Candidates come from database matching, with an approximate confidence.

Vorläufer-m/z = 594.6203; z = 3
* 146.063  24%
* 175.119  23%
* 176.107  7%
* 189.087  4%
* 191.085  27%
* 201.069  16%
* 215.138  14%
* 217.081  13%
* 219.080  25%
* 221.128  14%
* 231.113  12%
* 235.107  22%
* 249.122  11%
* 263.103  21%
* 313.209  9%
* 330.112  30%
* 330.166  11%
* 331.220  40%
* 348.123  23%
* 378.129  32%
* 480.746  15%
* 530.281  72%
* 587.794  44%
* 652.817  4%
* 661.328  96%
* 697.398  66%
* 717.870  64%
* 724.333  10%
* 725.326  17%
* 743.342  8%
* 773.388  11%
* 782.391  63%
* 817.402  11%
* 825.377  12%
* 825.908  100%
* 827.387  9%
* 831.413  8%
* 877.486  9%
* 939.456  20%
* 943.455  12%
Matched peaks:
175.119: y1 +R
331.220: y2 +R
480.746: y8++
530.281: y9++ +V
587.794: y10++ +D
661.328: y11++ +F
717.870: y12++ +L
782.391: y13++ +E
825.908: y14++ +S
219.080: b2 +MS
348.123: b3 +E
313.209: y2-H2O
743.342: y6-NH3
943.455: y8-NH3
652.817: y11-NH3++
773.388: y13-H2O++
817.402: y14-NH3++
201.069: b2-H2O
330.112: b3-H2O
191.085: a2
189.087: internal-SE-CO
217.081: internal-SE
235.107: internal-FD-CO
263.103: internal-FD
330.166: internal-SEL
Possible peptides:
1. MSELFDVSLNAEDRR - secure, 99%
PTMs: none
Elemental formula: C74H120N22O27S
Theoretical neutral mass: 1780.8414 Da
Precursor error: -1.3 ppm
Intensity explained: 74%
Bonds covered: 9 of 14
Protein: Glyoxylate reductase (Pden_1941, A1B3E0)
Protein positions: 30-44
Species: Paracoccus denitrificans
Observed mass: 1780.839 Da

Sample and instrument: Taxonomy: Paracoccus denitrificans SD1. Sample details: material: cells. The protease here was trypsin. The instrument in this experiment was Orbitrap Exploris 480; ions were fragmented by HCD.